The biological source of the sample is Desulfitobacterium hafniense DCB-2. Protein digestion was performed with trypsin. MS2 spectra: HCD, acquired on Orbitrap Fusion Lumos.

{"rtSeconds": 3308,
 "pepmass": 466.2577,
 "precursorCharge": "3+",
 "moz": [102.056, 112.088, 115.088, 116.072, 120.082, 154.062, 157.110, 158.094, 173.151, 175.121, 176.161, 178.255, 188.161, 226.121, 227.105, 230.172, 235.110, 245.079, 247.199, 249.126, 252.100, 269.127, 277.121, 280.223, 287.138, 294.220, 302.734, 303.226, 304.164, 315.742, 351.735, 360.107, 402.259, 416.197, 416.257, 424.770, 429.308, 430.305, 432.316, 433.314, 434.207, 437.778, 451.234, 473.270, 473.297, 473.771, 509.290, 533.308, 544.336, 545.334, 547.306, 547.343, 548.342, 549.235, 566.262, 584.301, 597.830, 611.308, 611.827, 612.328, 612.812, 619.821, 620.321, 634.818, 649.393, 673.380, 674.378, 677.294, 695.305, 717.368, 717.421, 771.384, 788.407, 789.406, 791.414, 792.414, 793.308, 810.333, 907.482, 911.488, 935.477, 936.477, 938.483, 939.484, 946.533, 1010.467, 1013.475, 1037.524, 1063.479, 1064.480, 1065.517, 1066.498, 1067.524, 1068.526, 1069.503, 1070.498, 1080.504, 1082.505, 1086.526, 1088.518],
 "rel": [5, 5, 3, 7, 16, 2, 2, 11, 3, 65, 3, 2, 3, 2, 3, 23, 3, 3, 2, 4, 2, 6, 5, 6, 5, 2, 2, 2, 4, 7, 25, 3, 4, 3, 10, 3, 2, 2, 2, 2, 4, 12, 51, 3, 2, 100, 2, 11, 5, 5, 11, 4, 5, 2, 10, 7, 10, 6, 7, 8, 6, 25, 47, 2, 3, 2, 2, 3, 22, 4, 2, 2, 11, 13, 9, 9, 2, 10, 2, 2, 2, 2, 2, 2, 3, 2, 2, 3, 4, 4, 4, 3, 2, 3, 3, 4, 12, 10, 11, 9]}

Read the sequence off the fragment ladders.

The precursor's neutral mass is 1395.751 Da, given m/z 466.2577 and charge 3+.

From the C-terminus, the y series, with water plus one proton (19.018) as its origin:
y1 175.121: +156.103 = R
y2 304.164: +129.043 = E
y3 451.234: +147.070 = F
y4 566.262: +115.028 = D
y5 695.305: +129.043 = E
y6 810.333: +115.028 = D
MH+ minus the last y ion: 586.43 = K(+229.16) with the terminal +229.16

It matches (+229.16)-K(+229.16)DEDFER, which is 1395.740 Da by calculation.

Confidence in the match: 99%
Fragment annotation: y1 at 175.121; y2 at 304.164; y3 at 451.234; y3++ at 226.121; y4 at 566.262; y5 at 695.305; y6 at 810.333; b1++ at 294.220; b2++ at 351.735; b3++ at 416.257; b4 at 946.533; b4++ at 473.771; b5++ at 547.306; b6++ at 611.827; y1-H2O at 157.110; y1-NH3 at 158.094; y2-NH3 at 287.138; y3-NH3 at 434.207; y4-NH3 at 549.235; y5-H2O at 677.294; y6-NH3 at 793.308; int. DE at 245.079; int. FE-CO at 249.126; int. FE at 277.121; int. DED at 360.107; immonium E at 102.056; immonium R-NH3 at 112.088; immonium F at 120.082; cleaved tag at 230.172; b6++ iso1 at 612.328